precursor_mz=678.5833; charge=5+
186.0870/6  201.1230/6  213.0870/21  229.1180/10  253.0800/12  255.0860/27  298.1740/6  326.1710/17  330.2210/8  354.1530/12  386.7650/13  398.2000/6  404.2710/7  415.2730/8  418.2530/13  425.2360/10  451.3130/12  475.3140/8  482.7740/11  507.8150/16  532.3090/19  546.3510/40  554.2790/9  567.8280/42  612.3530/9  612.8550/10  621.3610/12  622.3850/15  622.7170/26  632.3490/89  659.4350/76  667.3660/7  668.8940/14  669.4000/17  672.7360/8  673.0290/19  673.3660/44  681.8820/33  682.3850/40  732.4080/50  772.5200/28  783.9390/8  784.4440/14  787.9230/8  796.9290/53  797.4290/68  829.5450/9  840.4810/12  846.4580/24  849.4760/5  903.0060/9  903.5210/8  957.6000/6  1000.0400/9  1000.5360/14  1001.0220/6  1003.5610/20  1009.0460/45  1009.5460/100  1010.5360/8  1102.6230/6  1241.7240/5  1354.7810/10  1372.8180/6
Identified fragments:
y5 2+ 418.2530
y6 2+ +Q(deam) 482.7740
y7 2+ +V 532.3090
y8 2+ +A 567.8280
y9 2+ +E 632.3490
y10 2+ +V 681.8820
y11 2+ +T 732.4080
y12 2+ +E 796.9290
y13 2+ +V 846.4580
y14 2+ +I 903.0060
y16 2+ +PD 1009.0460
y16 3+ 673.0290
b2 +(itraq8)-VA 475.3140
b3 +A 546.3510
b4 +I 659.4350
b5 +I 772.5200
b6 +G 829.5450
b7 +Q 957.6000
b12 1372.8180
y10-NH3 2+ 673.3660
y12-H2O 2+ 787.9230
y16-H2O 2+ 1000.0400
y16-NH3 2+ 1000.5360
b11-H2O 1241.7240
b12-H2O 1354.7810
internal-GQ 186.0870
internal-SI 201.1230
internal-PD 213.0870
internal-DI 229.1180
internal-SIP 298.1740
internal-IPD 326.1710
internal-PDIV 425.2360
internal-PDIVE 554.2790
y10 2+ iso1 682.3850
y12 2+ iso1 797.4290
y16 2+ iso1 1009.5460
Peptide call: (itraq8)-VAAIIGQGGTSIPDIVETVEAVQ(deam)GGNK(itraq8)R 95%
PTMs: an iTRAQ 8-plex tag on the N-terminus, deamidation on Q23 and an iTRAQ 8-plex tag on K27; Chemical formula: C133[13C]14H250N40[15N]2O48; Bonds covered: 17 of 27; Protein: Nodulation protein E (PTTT1_LOCUS35120, A0A8J9SRF5); Position in protein: 110-137; Protein's organism: Phaeodactylum tricornutum; Order taken from the database: V1-A2, G8-I12, P13-D14, G24-R28

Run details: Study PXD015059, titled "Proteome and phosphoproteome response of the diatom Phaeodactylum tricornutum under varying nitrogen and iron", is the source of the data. The biological material was derived from Phaeodactylum tricornutum. The proteins had been digested by trypsin. Measurements were performed with LTQ Orbitrap Velos as the instrument.